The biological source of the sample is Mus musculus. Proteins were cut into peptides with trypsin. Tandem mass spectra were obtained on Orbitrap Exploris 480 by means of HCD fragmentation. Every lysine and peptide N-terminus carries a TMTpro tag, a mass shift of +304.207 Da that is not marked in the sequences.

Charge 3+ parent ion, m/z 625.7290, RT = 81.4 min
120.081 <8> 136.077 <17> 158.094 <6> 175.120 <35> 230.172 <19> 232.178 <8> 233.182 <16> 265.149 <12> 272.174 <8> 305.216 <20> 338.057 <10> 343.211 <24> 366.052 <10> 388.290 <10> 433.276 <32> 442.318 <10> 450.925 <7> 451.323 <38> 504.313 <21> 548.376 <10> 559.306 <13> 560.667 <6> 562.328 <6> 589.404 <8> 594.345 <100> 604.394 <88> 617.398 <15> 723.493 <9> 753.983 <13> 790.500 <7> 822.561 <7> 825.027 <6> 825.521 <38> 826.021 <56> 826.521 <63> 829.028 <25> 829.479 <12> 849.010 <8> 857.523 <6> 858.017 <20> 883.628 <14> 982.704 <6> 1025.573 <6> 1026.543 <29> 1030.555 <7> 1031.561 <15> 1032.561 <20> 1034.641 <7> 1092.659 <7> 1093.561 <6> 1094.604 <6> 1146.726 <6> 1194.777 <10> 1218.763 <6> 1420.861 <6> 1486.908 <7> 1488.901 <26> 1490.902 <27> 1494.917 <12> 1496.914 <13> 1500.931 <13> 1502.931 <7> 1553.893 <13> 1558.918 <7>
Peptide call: QALM(ox)EVKK, probability 90%
Intensity explained: 25%; Cleavages seen: 6 of 7; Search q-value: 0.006; Protein match: Hexokinase-1 (Hk1, P17710); Organism: Mus musculus
Assignments: 305.216 -> whole tag | 433.276 -> b1 | 442.318 -> y2^2+ | 451.323 -> y1 | 504.313 -> b2 | 589.404 -> a3 | 604.394 -> precursor-CH4SO^3+ | 617.398 -> b3 | 829.479 -> b5-CH4SO | 883.628 -> y2 | 982.704 -> y3 | 1194.777 -> y5-CH4SO